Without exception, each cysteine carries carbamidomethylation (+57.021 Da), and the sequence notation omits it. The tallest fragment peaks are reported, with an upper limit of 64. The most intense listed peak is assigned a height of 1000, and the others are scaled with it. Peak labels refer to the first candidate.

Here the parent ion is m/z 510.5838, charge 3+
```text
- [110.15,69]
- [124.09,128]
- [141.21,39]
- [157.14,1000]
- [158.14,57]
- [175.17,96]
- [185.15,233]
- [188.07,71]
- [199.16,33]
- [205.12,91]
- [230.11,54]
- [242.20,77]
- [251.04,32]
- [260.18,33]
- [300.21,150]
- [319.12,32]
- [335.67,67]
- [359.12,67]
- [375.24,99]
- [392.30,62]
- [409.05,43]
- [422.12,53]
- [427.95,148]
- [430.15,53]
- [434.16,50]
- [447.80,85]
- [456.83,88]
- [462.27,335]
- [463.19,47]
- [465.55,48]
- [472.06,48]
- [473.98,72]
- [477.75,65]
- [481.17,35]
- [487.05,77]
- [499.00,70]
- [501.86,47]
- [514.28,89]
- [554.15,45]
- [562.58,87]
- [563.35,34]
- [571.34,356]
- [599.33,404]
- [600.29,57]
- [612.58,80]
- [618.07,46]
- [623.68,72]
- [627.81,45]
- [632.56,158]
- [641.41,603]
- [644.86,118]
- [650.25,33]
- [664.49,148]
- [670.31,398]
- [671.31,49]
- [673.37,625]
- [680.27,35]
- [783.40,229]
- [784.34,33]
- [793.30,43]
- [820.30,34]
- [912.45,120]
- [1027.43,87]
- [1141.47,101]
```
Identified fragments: 175.17 = y1 +R | 375.24 = y3 +SI | 188.07 = y3^2 | 462.27 = y4 +S | 599.33 = y5 +H | 300.21 = y5^2 | 670.31 = y6 +A | 335.67 = y6^2 | 783.40 = y7 +L | 392.30 = y7^2 | 912.45 = y8 +E | 456.83 = y8^2 | 1027.43 = y9 +D | 514.28 = y9^2 | 1141.47 = y10 +N | 571.34 = y10^2 | 644.86 = y11^2 +M[Oxidation] | 673.37 = y12^2 +G | 185.15 = b2 +AL | 242.20 = b3 +G | 447.80 = y8-H2O^2 | 664.49 = y12-H2O^2 | 157.14 = a2 or y1-H2O | 110.15 = imm. H | 463.19 = y4 iso1 | 671.31 = y6 iso1 | 784.34 = y7 iso1
Best match: ALGM[Oxidation]NDELAHSSIR [99%]
Modifications: oxidation on M4
Formula: C62H104N20O23S
Calculated mass: 1528.7304 Da
Intensity explained: 66%
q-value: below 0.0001
Neutral mass: 1528.730 Da
Order not shown by the fragments: A1-L2, S12-I13

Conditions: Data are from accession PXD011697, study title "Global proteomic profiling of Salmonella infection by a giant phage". Species of origin: Salmonella phage SPN3US. Sample conditions: material: cells; medium: M9CA medium with glucose. Proteolytic enzyme: trypsin. Measurements were performed with Orbitrap Fusion Lumos as the instrument. Expect fragment mass errors of up to 0.5 m/z.